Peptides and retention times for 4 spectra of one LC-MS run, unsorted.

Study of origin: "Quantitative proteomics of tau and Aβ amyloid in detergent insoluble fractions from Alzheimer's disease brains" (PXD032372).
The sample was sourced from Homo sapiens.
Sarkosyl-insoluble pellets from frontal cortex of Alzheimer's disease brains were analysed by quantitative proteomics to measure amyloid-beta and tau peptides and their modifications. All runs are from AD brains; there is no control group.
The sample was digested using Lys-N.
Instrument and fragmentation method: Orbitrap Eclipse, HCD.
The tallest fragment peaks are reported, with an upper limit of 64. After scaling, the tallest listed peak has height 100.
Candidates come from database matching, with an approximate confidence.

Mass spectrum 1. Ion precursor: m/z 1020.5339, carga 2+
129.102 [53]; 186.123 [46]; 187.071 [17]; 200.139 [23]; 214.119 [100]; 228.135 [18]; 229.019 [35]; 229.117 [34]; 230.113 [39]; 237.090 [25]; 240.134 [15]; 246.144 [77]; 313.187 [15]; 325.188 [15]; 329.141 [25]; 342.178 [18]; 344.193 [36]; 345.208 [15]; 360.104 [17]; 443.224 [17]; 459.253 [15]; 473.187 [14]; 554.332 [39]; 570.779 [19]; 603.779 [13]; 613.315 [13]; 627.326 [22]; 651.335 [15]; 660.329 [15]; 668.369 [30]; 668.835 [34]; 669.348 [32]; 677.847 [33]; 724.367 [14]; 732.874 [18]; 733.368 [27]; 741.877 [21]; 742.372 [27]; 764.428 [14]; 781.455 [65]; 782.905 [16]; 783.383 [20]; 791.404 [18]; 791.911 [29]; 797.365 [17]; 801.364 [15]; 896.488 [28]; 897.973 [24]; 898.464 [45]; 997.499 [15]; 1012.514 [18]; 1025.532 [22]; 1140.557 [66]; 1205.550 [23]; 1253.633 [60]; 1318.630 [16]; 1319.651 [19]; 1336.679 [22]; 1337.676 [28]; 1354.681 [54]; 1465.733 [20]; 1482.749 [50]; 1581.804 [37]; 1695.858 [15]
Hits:
1. KQSPINIDEDLTQVNVNL (high)
Fragment annotation: 246.14 = y2 +NL, 345.21 = y3 +V, 459.25 = y4 +N, 344.19 = b3 +KQS, 554.33 = b5 +PI, 668.37 = b6 +N, 781.46 = b7 +I, 896.49 = b8 +D, 1025.53 = b9 +E, 1140.56 = b10 +D, 570.78 = b10++, 1253.63 = b11 +L, 627.33 = b11++, 1354.68 = b12 +T, 677.85 = b12++, 1482.75 = b13 +Q, 741.88 = b13++, 1581.80 = b14 +V, 791.40 = b14++, 1695.86 = b15 +N, 897.97 = b16++ +V, 228.14 = y2-H2O, 229.12 = y2-NH3, 669.35 = y6-NH3, 240.13 = b2-NH3, 651.34 = b6-NH3, 764.43 = b7-NH3, 1336.68 = b12-H2O, 1337.68 = b12-NH3, 668.84 = b12-H2O++, 1465.73 = b13-NH3, 732.87 = b13-H2O++, 733.37 = b13-NH3++, 782.91 = b14-NH3++, 186.12 = int. VN-CO, 214.12 = int. VN, 230.11 = int. TQ, 313.19 = int. VNV, 325.19 = int. PIN, 342.18 = int. QVN, 360.10 = int. DED, 443.22 = int. TQVN, 473.19 = int. IDED, 742.37 = b13++ isotope, 791.91 = b14++ isotope
RT (min): 93.2

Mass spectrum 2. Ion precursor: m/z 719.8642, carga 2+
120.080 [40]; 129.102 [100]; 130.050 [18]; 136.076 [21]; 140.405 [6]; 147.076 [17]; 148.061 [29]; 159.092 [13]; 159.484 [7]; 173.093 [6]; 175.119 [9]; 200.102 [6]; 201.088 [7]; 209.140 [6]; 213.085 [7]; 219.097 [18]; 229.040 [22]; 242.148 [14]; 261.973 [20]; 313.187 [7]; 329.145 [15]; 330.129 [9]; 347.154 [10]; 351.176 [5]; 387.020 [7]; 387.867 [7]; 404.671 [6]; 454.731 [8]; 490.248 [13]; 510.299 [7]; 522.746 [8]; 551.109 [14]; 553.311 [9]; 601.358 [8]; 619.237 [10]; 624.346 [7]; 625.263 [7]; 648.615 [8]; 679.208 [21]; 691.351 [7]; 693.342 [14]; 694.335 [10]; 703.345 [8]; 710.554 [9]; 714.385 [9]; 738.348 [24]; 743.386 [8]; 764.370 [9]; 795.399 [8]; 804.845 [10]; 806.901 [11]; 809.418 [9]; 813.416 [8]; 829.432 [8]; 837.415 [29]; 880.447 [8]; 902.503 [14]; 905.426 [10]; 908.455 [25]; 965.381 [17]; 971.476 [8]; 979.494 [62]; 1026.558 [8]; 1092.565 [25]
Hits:
1. KYSDMIVAAIQAE (high)
Fragment annotation: 148.06 = y1 +E, 219.10 = y2 +A, 347.15 = y3 +Q, 625.26 = b5, 738.35 = b6 +I, 837.42 = b7 +V, 908.46 = b8 +A, 454.73 = b8++, 979.49 = b9 +A, 490.25 = b9++, 1092.57 = b10 +I, 130.05 = y1-H2O, 201.09 = y2-H2O, 329.15 = y3-H2O, 330.13 = y3-NH3, 809.42 = a7, 242.15 = int. VAA, 313.19 = int. AIQ, 136.08 = immonium Y
RT (min): 85.6

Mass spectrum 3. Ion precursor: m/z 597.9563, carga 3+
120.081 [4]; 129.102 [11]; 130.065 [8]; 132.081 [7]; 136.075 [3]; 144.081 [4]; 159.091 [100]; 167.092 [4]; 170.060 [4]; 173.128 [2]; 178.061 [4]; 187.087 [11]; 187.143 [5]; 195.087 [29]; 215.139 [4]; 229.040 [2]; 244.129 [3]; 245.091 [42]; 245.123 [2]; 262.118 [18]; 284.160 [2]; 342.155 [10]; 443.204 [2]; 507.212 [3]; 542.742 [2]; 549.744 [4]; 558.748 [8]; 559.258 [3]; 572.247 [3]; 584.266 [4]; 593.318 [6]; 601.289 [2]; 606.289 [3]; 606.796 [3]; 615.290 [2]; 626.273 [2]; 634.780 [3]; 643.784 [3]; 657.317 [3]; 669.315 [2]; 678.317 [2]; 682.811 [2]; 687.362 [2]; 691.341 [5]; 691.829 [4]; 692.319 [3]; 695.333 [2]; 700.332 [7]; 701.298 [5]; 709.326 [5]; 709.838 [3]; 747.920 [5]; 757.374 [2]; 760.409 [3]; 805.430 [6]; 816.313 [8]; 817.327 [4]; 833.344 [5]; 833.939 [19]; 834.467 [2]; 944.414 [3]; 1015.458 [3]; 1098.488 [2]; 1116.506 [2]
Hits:
1. GHFTEEDKATITSLWG (high)
Fragment annotation: 262.12 = y2 +WG, 195.09 = b2 +GH, 342.16 = b3 +F, 443.20 = b4 +T, 572.25 = b5 +E, 701.30 = b6 +E, 816.31 = b7 +D, 944.41 = b8 +K, 1015.46 = b9 +A, 1116.51 = b10 +T, 558.75 = b10++, 615.29 = b11++ +I, 709.33 = b13++ +TS, 1098.49 = b10-H2O, 549.74 = b10-H2O++, 606.29 = b11-H2O++, 657.32 = b12-NH3++, 700.33 = b13-H2O++, 757.37 = b14-NH3++, 167.09 = a2, 187.14 = int. TI-CO, 215.14 = int. TI, 244.13 = int. DK, 120.08 = immonium F, 159.09 = immonium W, 606.80 = b11-H2O++ isotope
RT (min): 73.1

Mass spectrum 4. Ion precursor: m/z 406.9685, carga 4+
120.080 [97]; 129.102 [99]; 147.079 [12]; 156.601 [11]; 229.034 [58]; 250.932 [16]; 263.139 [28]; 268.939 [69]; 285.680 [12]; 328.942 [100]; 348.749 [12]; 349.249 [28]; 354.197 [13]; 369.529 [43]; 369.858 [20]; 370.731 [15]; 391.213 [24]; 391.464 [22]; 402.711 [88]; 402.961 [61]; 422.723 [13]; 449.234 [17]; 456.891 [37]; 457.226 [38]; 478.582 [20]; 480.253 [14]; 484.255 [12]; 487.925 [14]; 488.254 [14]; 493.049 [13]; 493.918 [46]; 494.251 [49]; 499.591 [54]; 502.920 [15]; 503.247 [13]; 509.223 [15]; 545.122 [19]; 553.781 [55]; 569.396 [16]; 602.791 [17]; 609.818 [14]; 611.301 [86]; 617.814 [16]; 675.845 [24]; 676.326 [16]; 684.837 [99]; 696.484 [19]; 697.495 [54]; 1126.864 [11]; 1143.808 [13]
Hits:
1. KKFDSSRDRNKPF (high)
Fragment annotation: 263.14 = y2 +PF, 553.78 = y9++, 369.53 = y9+++, 611.30 = y10++ +D, 684.84 = y11++ +F, 456.89 = y11+++, 499.59 = y12+++ +K, 129.10 = b2++ +KK, 617.81 = b10++, 488.25 = y4-NH3, 602.79 = y10-NH3++, 676.33 = b6-NH3, 402.71 = prec-NH3++++, 120.08 = immonium F, 402.96 = prec-NH3++++ isotope, 457.23 = y11+++ isotope
RT (min): 20.0